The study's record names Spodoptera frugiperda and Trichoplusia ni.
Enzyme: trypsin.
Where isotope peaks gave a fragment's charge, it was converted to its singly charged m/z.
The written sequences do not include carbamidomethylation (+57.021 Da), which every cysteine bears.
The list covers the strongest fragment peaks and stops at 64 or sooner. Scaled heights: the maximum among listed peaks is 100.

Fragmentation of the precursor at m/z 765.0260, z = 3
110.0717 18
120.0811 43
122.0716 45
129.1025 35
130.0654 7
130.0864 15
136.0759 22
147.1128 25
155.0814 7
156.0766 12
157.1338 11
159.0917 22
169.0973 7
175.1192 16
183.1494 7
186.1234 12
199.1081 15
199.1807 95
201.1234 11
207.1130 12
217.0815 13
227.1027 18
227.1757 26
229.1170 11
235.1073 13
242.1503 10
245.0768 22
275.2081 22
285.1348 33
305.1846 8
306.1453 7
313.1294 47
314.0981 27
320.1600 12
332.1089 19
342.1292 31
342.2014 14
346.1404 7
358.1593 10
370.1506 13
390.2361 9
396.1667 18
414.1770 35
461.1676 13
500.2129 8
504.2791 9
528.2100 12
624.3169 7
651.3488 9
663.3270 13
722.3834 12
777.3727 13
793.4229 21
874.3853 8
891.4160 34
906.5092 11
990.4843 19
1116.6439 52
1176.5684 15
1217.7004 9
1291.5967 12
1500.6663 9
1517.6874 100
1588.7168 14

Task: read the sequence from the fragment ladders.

Neutral precursor mass: 2292.056 Da, from m/z 765.0260 at charge 3+.

The y series goes from the C-terminus, and its starting value is water plus a proton (19.018):
y1 147.1128: +128.0950 = K
y2 275.2081: +128.0953 = K
y3 390.2361: +115.0280 = D
y? 663.3270: +273.0909 = a gap that this step does not resolve
y? 777.3727: +114.0457 = N
y? 891.4160: +114.0433 = N
y? 990.4843: +99.0683 = V
y? 1176.5684: +186.0841 = W
y? 1291.5967: +115.0283 = D
y? 1517.6874: +226.0907 = maybe E + P; order not shown
y? 1588.7168: +71.0294 = A
Taking the last y ion from MH+ leaves 704.35 = a gap that this step does not resolve

Here is the b series, read from the N-terminus and starting from a proton (1.007):
b2 227.1757: +226.1684 = a mass that would fit L/I + L/I
b3 342.2014: +115.0257 = D

Across the two ladders, b 342.2014 to the complement of y 1588.7168: 363.15 = a gap that this step does not resolve

So far the sequence reads <gap 226.1684>D<gap 363.15>A<gap 226.0907>DWVNN<gap 273.0909>DKK, with masses in place of the unread parts.

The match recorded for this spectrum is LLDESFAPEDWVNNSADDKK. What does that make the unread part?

226.1684: LL, 226.168 by calculation
363.15: ESF, 363.143 by calculation
226.0907: PE, 226.095 by calculation
273.0909: SAD, 273.096 by calculation
The peptide's calculated mass is 2292.055 Da.

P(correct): 99%
Peak identities:
ion	m/z
imm F	120.0811
y1-H2O	129.1025
y1-NH3	130.0864
y1	147.1128
imm W	159.0917
internal-AP	169.0973
internal-PE-CO	199.1081
a2	199.1807
internal-LD-CO	201.1234
internal-SF-CO	207.1130
internal-ES	217.0815
internal-PE	227.1027
b2	227.1757
internal-LD	229.1170
internal-SF	235.1073
internal-DE	245.0768
y2	275.2081
internal-SFA	306.1453
internal-DES-H2O	314.0981
internal-DES	332.1089
internal-PED	342.1292
b3	342.2014
internal-LDE	358.1593
y3	390.2361
internal-PEDW	528.2100
y6	663.3270
y7	777.3727
y8-NH3	874.3853
y8	891.4160
y9	990.4843
y10	1176.5684
y11	1291.5967
y13-NH3	1500.6663
y13	1517.6874
y14	1588.7168